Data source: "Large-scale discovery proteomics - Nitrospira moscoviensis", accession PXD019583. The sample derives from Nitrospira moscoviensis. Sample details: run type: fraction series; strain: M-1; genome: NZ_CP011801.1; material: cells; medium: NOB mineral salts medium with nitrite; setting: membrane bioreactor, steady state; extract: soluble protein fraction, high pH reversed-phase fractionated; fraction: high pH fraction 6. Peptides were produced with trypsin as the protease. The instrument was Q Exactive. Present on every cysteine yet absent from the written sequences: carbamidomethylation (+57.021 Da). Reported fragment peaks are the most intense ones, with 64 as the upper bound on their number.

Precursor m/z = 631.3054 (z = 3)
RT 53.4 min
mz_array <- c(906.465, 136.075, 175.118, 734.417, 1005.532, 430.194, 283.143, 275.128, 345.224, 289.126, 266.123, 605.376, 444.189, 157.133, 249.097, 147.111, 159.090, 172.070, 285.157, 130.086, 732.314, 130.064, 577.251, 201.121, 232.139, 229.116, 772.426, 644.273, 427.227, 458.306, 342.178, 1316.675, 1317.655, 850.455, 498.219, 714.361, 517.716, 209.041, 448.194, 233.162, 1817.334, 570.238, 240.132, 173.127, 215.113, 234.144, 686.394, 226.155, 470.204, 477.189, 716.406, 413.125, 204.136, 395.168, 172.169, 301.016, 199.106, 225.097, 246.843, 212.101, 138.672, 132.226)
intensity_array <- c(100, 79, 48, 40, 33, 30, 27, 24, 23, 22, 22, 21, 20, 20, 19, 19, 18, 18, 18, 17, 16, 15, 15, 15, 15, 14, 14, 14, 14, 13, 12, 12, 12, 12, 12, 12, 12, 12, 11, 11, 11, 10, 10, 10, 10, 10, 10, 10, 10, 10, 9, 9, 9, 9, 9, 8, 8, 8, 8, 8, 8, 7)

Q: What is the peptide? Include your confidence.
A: YFHQSSHVGDEFLLGR
Confidence: 99%
Alternatives: none found

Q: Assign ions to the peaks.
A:
m/z 136.075: immonium Y
m/z 175.118: y1
m/z 215.113: y2-NH3
m/z 225.097: SH internal
m/z 232.139: y2
m/z 266.123: HQ internal
m/z 283.143: a2
m/z 345.224: y3
m/z 444.189: b7^2
m/z 448.194: b3
m/z 458.306: y4
m/z 605.376: y5
m/z 644.273: b11^2
m/z 716.406: y6-H2O
m/z 732.314: b6-H2O
m/z 734.417: y6
m/z 906.465: y8
m/z 1005.532: y9